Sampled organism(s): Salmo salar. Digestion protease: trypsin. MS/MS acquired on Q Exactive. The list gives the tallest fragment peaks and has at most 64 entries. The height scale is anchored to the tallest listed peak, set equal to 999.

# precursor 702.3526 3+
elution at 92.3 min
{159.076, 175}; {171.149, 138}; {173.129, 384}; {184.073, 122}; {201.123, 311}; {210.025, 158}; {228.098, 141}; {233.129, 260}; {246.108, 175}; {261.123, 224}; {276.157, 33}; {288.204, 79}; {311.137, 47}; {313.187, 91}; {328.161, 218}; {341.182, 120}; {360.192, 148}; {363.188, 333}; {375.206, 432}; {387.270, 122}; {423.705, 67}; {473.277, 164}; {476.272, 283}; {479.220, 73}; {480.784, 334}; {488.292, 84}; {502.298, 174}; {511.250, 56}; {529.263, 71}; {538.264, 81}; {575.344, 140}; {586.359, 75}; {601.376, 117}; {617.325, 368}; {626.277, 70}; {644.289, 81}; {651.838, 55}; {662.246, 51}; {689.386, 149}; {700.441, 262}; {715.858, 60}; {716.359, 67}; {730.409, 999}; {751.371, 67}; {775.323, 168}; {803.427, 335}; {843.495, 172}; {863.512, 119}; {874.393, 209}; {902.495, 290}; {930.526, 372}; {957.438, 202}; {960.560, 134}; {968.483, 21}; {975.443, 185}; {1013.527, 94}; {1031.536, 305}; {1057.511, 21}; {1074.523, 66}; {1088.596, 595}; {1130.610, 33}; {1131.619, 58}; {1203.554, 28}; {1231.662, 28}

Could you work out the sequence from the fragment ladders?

For precursor m/z 702.3526 and charge 3+: neutral mass 2104.036 Da.

y series, read from the C-terminus, starting from water plus a proton (19.018):
y2 276.157: +257.139 = perhaps E + K, or R + T (order unknown)
y3 363.188: +87.031 = S
y4 476.272: +113.084 = L/I
y5 575.344: +99.072 = V
y6 689.386: +114.042 = N
y7 803.427: +114.041 = N
y8 902.495: +99.068 = V
y9 1031.536: +129.041 = E
y10 1130.610: +99.074 = V
y11 1231.662: +101.052 = T
MH+ - last y ion: 873.38 = unidentified residues

With a proton (1.007) as the starting point, the b ladder from the N-terminus reads:
b? 529.263: +528.256 = unidentified residues
b? 644.289: +115.026 = D
b? 775.323: +131.034 = M
b? 874.393: +99.070 = V
b? 975.443: +101.050 = T
b? 1074.523: +99.080 = V
b? 1203.554: +129.031 = E

That gives [gap 528.256]DMVTVEVNNVLS[gap 257.139]; these steps do not settle the rest. Leu and Ile weigh the same, so both are written L.

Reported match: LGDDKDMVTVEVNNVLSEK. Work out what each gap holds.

LGDDK accounts for the 528.256 gap (calc. 528.254).
EK accounts for the 257.139 gap (calc. 257.138).
The whole peptide comes to 2104.036 Da, against 2104.036 measured.

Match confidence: 99%
Peak labels: y2 (276.16), int(VNN) (328.16), y3 (363.19), y4 (476.27), b9-H2O 2+ (479.22), b5-H2O (511.25), b5 (529.26), y5 (575.34), b6-H2O (626.28), b6 (644.29), y6 (689.39), b7 (775.32), y7 (803.43), b8 (874.39), y8 (902.50), b9-H2O (957.44), b9 (975.44), y9-H2O (1013.53), y9 (1031.54), b10 (1074.52), y10 (1130.61), b11 (1203.55), y11 (1231.66)